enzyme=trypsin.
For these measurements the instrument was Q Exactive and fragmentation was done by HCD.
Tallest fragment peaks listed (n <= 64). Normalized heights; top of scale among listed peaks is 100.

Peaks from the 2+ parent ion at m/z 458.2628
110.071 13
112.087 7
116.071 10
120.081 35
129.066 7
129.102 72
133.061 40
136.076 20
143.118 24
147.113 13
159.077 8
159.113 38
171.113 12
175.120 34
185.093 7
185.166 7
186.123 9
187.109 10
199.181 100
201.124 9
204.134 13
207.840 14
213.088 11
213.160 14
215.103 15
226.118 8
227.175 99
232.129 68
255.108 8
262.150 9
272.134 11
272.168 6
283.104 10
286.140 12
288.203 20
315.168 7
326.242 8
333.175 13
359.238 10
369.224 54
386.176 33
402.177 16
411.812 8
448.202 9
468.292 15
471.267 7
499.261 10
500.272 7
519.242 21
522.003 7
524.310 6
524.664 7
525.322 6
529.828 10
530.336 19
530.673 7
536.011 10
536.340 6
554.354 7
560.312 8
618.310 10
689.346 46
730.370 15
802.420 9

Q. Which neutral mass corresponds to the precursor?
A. Subtract 1.00728 from the m/z and multiply the result by 2: 914.511 Da.

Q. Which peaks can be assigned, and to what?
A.
  147.113 y1
  204.134 y2
  333.175 y3
  448.202 y4
  519.242 y5
  618.310 y6
  689.346 y7
  227.175 b2
  129.102 y1-H2O
  186.123 y2-H2O
  187.109 y2-NH3
  315.168 y3-H2O
  199.181 a2
  286.140 int. VAD

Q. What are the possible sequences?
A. ILAVADEGK
Estimated confidence: 0.99

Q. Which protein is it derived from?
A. ATP-dependent RNA helicase (BJF96_g5389, A0AA44WI23), residues 231 to 239 (not unique: other genes encoding it, 1).

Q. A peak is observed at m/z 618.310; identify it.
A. m/z 618.310 is identified as y6, representing the last 6 residues (VADEGK), charge 1+.

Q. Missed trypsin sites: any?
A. Zero.

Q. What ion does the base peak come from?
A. Peak at m/z 199.181, assigned a2: the first 2 residues (IL), charge 1+, minus CO.